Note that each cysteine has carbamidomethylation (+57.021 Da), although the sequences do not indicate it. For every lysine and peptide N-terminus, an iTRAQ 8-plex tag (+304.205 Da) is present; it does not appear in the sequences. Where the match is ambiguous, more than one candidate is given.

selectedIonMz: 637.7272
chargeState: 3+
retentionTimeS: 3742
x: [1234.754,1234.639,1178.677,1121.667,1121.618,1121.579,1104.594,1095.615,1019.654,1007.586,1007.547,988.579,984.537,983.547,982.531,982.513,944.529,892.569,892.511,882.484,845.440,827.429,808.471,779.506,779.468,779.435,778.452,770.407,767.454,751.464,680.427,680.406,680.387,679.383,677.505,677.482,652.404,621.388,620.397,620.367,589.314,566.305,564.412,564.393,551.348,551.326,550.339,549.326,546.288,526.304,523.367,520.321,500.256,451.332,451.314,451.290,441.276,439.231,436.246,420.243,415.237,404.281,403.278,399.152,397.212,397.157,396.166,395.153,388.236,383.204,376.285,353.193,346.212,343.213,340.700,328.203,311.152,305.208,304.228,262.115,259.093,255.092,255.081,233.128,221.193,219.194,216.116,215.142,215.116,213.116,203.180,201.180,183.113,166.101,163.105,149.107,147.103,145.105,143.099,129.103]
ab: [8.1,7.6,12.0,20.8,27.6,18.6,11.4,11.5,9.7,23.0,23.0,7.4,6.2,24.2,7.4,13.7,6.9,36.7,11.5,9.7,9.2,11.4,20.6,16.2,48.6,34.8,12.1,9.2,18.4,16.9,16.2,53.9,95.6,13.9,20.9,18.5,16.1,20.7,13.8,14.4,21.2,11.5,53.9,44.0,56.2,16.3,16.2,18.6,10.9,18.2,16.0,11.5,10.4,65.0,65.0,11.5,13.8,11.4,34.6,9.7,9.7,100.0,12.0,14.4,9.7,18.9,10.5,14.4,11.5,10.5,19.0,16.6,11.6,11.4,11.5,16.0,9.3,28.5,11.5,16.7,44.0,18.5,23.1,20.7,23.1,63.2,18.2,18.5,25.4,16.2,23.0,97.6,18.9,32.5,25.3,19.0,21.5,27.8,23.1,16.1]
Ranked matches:
- VFEVLDNLLLK (99%)
Molecular formula: C76[13C]14H151N19[15N]2O23
Calculated mass: 1910.1702 Da
Precursor error: -5.5 ppm
Matched intensity: 25%
Backbone bonds with an ion: 10 of 10
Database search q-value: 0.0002
Observed mass: 1910.160 Da
Residues the ladder does not order: none
Ions assigned:
404.281 b(1)
680.387 b(3)
451.314 y(1)
551.348 b(2)
564.412 y(2)
779.468 b(4)
1121.618 b(7)
1007.586 b(6)
376.285 a(1)
677.482 y(3)
751.464 a(4)
652.404 a(3)
1104.594 b(7)-17
1019.654 y(6)

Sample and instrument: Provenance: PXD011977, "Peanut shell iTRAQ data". The biological source of the sample is Arachis hypogaea. The sample: run type: fraction series; material: shell; extract: high-pH reversed-phase peptide fraction; itraq channels: mixed treatment conditions. Digest: trypsin. Instrument: TripleTOF 5600.